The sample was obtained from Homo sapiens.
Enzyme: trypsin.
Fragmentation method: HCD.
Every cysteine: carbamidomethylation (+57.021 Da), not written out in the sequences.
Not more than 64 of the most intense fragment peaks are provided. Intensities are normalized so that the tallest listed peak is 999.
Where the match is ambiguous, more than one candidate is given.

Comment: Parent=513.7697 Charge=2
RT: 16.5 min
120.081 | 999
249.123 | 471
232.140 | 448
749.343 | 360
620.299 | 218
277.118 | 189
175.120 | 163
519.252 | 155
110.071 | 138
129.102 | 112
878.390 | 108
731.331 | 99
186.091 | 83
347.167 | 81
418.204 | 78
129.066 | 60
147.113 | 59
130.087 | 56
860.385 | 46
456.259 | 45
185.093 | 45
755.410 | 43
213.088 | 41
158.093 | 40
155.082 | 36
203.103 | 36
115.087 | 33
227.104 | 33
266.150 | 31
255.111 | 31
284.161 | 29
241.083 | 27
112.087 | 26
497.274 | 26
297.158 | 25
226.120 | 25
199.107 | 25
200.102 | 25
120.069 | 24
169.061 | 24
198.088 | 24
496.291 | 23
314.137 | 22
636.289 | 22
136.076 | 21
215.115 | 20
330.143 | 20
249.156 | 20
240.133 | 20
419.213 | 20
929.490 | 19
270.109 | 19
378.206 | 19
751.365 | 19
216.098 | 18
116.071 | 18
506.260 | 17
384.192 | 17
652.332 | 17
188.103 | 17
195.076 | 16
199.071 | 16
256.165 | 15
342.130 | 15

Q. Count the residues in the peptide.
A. 11 amino acid residues.

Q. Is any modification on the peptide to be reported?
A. Modifications to report: none.

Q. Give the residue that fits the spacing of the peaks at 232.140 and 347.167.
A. Peak-to-peak difference 115.027; matches aspartate (D), residue mass 115.027.

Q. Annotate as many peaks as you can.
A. {"y2": 232.140, "y1": 175.120, "y3": 347.167, "y4": 418.204, "y1-NH3": 158.093, "Imm-R-NH3": 112.087, "b4": 297.158, "b3": 226.120, "y2-NH3": 215.115, "y3-NH3": 330.143, "y10": 929.490}

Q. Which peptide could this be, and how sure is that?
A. PAGAALQADGR (very strong)